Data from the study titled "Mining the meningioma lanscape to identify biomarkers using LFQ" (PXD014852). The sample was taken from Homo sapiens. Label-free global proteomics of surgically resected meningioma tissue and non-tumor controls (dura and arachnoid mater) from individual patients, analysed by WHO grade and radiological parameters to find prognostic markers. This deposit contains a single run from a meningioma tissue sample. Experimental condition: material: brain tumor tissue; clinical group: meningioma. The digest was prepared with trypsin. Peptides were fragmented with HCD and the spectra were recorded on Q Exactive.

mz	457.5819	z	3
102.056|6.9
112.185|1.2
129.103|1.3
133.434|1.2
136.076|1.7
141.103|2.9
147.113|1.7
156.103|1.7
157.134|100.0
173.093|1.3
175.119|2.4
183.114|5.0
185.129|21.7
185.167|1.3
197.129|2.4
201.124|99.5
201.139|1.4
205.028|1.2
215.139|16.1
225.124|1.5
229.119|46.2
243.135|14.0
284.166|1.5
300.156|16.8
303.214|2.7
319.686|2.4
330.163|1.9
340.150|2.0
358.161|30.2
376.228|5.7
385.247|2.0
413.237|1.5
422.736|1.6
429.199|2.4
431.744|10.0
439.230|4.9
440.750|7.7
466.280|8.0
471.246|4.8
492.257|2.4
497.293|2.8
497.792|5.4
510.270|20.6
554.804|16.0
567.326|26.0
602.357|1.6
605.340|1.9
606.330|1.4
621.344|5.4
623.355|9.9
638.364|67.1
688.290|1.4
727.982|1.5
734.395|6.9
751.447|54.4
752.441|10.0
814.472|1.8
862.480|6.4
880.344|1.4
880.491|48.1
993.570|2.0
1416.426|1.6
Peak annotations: -
Candidate peptides: not identified
Neutral mass: 1369.724 Da